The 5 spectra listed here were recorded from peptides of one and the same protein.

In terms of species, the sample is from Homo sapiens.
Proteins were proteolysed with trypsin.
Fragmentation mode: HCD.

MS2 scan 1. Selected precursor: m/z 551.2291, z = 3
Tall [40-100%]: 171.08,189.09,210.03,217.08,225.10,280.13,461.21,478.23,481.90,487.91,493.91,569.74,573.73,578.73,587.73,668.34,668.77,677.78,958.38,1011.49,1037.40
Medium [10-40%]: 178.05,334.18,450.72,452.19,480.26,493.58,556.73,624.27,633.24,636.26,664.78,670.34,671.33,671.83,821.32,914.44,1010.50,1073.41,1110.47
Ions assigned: y2 = 280.13; y4 = 478.23; y9 = 1110.47; y10^2 = 624.27; b2 = 217.08; b9 = 1037.40; b10^2 = 587.73; b11^2 = 636.26; y4-NH3 = 461.21; b10-H2O^2 = 578.73; b12-H2O^2 = 677.78; a2 = 189.09
First choice: TDTSHHDQDHPTFN, 0.99

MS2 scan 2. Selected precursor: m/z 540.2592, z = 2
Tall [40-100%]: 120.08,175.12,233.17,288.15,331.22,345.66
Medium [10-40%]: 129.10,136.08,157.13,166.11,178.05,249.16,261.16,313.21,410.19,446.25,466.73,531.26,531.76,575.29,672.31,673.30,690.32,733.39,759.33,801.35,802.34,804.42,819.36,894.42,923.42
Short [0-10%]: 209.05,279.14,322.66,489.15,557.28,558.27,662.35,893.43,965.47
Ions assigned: y1 = 175.12; y2 = 331.22; y3 = 446.25; y4 = 575.29; y4^2 = 288.15; y5 = 690.32; y5^2 = 345.66; y6 = 819.36; y6^2 = 410.19; y7^2 = 466.73; b2 = 261.16; y2-H2O = 313.21; y4-H2O = 557.28; y4-NH3 = 558.27; y4-H2O^2 = 279.14; y5-H2O = 672.31; y5-NH3 = 673.30; y6-H2O = 801.35; y6-NH3 = 802.34; a2 = 233.17; p-H2O^2 = 531.26; internal EN(+0.98)ED = 489.15; Imm-F = 120.08; p-H2O^2+i = 531.76
First choice: FLEN(+0.98)EDRR, 0.99

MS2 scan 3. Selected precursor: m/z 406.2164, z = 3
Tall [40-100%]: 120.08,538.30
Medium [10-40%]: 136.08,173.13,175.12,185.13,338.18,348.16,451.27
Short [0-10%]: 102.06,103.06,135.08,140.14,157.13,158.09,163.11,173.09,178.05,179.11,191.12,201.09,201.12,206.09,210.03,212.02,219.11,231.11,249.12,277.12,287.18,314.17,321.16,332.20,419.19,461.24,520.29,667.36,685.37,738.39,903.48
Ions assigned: y1 = 175.12; y2 = 338.18; y3 = 451.27; y4 = 538.30; y5 = 685.37; y7 = 903.48; b2 = 185.13; b3 = 314.17; b4 = 461.24; y1-NH3 = 158.09; y2-NH3 = 321.16; y4-H2O = 520.29; y5-H2O = 667.36; y6-H2O = 738.39; a2 = 157.13; internal AE-CO = 173.09; internal SL-CO = 173.13; internal FA-CO = 191.12; internal AE = 201.09; internal SL = 201.12; internal FA = 219.11; internal EF-CO = 249.12; internal EF = 277.12; internal AEF = 348.16; internal AEFA = 419.19; Imm-E = 102.06; Imm-F = 120.08; Imm-Y = 136.08
First choice: LAEFAFSLYR, 0.99

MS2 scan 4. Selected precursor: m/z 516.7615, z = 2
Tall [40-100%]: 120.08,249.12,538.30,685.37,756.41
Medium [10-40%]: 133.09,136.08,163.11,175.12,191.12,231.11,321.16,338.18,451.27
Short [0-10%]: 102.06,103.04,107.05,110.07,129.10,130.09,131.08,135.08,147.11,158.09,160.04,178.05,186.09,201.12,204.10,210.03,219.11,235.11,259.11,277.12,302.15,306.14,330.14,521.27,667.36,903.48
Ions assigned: y1 = 175.12; y2 = 338.18; y3 = 451.27; y4 = 538.30; y5 = 685.37; y6 = 756.41; y7 = 903.48; b2 = 277.12; y1-NH3 = 158.09; y2-NH3 = 321.16; y4-NH3 = 521.27; y5-H2O = 667.36; b2-H2O = 259.11; b3-H2O = 330.14; a1 = 102.06; a2 = 249.12; internal FA-CO = 191.12; internal SL = 201.12; internal FA = 219.11; internal FS = 235.11; internal AFS = 306.14; Imm-F = 120.08; Imm-Y = 136.08
First choice: EFAFSLYR, 0.99

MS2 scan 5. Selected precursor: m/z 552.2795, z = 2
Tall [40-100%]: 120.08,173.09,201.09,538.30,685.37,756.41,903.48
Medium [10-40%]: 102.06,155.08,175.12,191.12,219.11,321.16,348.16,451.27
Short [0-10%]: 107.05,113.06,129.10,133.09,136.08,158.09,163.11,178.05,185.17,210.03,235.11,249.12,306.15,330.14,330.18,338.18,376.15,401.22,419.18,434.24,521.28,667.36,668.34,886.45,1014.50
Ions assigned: y1 = 175.12; y2 = 338.18; y3 = 451.27; y4 = 538.30; y5 = 685.37; y6 = 756.41; y7 = 903.48; b2 = 201.09; b3 = 348.16; y1-NH3 = 158.09; y2-NH3 = 321.16; y3-NH3 = 434.24; y4-NH3 = 521.28; y5-H2O = 667.36; y5-NH3 = 668.34; y7-NH3 = 886.45; y8-H2O = 1014.50; b3-H2O = 330.14; a2 = 173.09; internal FA-CO = 191.12; internal FA = 219.11; internal FS = 235.11; internal AFS = 306.15; Imm-E = 102.06; Imm-F = 120.08; Imm-Y = 136.08
First choice: AEFAFSLYR, 0.99

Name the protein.
Alpha-1-antitrypsin (SERPINA1, P01009).

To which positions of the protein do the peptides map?
TDTSHHDQDHPTFN (35-48), LAEFAFSLYR (54-63), AEFAFSLYR (55-63), EFAFSLYR (56-63), FLENEDRR (299-306).

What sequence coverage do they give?
32 of 418 residues covered (8%).